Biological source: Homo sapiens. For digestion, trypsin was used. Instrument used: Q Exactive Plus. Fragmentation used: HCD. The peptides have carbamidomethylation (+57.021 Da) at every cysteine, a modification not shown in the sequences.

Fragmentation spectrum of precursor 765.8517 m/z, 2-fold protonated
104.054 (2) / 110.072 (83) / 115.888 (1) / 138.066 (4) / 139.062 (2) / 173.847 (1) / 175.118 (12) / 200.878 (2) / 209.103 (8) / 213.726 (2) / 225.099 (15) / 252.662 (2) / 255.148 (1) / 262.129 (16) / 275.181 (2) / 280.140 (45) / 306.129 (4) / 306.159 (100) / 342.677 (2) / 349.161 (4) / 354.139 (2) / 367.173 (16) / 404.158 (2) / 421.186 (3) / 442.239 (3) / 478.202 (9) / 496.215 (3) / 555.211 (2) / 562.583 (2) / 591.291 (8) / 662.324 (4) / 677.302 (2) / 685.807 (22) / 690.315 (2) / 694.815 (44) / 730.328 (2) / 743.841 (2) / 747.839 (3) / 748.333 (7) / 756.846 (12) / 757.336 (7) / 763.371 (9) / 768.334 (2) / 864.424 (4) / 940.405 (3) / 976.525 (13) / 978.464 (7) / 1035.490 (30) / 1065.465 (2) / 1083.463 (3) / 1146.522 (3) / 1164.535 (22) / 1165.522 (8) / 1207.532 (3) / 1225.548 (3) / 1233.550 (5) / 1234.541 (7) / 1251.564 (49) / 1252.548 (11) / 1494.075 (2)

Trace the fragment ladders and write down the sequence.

The precursor has m/z 765.8517 and charge 2+, which gives a neutral mass of 1529.689 Da.

y series, C-terminal end first, starting from the mass of water plus a proton (19.018):
y1 175.118: +156.100 = R
y2 306.159: +131.041 = M
y3 421.186: +115.027 = D
y5 591.291: +170.105 = possibly A + V, or G + L/I
y6 662.324: +71.033 = A
y7 763.371: +101.047 = T
y8 864.424: +101.053 = T
y9 978.464: +114.040 = N
y10 1035.490: +57.026 = G
y11 1164.535: +129.045 = E
y12 1251.564: +87.029 = S
From the end of the y ladder to the whole peptide (MH+): 279.13 = an unassigned stretch

With a proton (1.007) as the starting point, the b ladder from the N-terminus reads:
b? 280.140: +279.133 = an unassigned stretch
b? 367.173: +87.033 = S
b? 496.215: +129.042 = E
b? 768.334: +272.119 = an unassigned stretch
b? 940.405: +172.071 = possibly A + T
b? 1225.548: +285.143 = possibly E + R, or V + W
MH+ minus water minus the last b ion: 287.14 = possibly M + R, or T + W

Sequence with mass gaps: {279.133}SEGNTTA{170.105}DMR.

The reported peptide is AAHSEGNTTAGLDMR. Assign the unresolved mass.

279.133 Da is AAH, whose residues add up to 279.133.
170.105 Da is GL, whose residues add up to 170.106.
Whole peptide: calculated 1529.689 Da, measured 1529.689.

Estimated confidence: secure
Peak identities: 104.054: imm(M), 110.072: imm(H), 175.118: y1, 209.103: internal AH, 225.099: internal HS, 262.129: b3-H2O, 280.140: b3, 306.159: y2, 349.161: b4-H2O, 354.139: internal HSE, 367.173: b4, 404.158: y3-NH3, 421.186: y3, 478.202: b5-H2O, 496.215: b5, 591.291: y5, 662.324: y6, 685.807: y13-H2O++, 694.815: y13++, 730.328: y14++, 756.846: p-H2O++, 757.336: p-NH3++, 763.371: y7, 768.334: b8, 864.424: y8, 940.405: b10, 978.464: y9, 1035.490: y10, 1146.522: y11-H2O, 1164.535: y11, 1207.532: b13-H2O, 1225.548: b13, 1233.550: y12-H2O, 1234.541: y12-NH3, 1251.564: y12